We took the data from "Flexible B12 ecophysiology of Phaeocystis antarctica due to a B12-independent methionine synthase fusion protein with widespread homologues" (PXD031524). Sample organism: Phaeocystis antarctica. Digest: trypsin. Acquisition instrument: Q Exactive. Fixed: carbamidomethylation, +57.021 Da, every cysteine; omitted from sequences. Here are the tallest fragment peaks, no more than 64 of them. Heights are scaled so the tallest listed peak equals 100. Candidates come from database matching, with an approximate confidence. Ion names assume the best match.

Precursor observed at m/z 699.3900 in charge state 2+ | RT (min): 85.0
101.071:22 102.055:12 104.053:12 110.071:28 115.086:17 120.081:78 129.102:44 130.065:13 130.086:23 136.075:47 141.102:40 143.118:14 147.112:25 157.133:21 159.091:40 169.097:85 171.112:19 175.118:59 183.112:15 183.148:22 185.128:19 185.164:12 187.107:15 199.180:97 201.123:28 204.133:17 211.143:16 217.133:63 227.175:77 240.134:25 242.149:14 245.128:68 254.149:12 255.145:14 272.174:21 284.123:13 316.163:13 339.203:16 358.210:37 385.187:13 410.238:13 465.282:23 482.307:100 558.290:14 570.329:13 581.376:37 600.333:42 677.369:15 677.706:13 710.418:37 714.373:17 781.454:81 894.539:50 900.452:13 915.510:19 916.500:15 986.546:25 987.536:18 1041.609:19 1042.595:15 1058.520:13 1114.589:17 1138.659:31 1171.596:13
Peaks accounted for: [(147.112, "y1 +K"), (204.133, "y2 +G"), (600.333, "y6"), (714.373, "y7 +N"), (900.452, "y8 +W"), (1058.520, "y10 +SA"), (1171.596, "y11 +L"), (227.175, "b2 +II"), (129.102, "y1-H2O"), (130.086, "y1-NH3"), (187.107, "y2-NH3"), (199.180, "a2"), (284.123, "int(PAD)"), (159.091, "immonium W")]
Assignment: IILSAWNPADLGK - 99%
Theoretical neutral mass: 1396.7715 Da | Explained intensity: 24% | Organism: Phaeocystis antarctica | Precursor neutral mass: 1396.765 Da | Stretches of unproven order: S4-A5, P8-L11